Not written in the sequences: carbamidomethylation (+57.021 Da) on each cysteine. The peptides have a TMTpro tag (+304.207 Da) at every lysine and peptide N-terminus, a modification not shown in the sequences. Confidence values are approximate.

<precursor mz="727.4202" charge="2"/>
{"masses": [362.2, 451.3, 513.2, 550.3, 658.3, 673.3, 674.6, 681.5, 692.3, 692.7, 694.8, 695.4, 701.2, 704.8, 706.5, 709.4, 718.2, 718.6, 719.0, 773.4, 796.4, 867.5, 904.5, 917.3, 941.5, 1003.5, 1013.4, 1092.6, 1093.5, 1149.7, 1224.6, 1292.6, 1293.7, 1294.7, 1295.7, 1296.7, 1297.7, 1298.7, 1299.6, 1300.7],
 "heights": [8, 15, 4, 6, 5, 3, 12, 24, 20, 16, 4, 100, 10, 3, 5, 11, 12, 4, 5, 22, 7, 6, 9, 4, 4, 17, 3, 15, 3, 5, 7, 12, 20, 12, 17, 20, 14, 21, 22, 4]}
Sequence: GPQADMVK
Certainty: high
Explained intensity: 29% | From protein: Cold shock protein CspA (KY5_3670c, A0A291QAV4) | Taxon: Streptomyces formicae | Order taken from the database: P2-Q3
Ion assignments:
681.5 → y3
773.4 → b5
1003.5 → b7
1092.6 → y7
451.3 → y1
718.2 → prec-H2O(2+)
904.5 → b6
362.2 → b1
796.4 → y4
550.3 → y2
867.5 → y5
658.3 → b4
1093.5 → y7 13C

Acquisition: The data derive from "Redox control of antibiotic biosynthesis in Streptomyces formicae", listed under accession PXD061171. Organism: Streptomyces formicae. Sample conditions: material: whole-cell biomass; medium: SFM agar; time: 5 days growth. The digestion used trypsin. Data were collected with CID fragmentation on Orbitrap Eclipse. Low-resolution MS/MS; allow 0.5 m/z on fragment masses.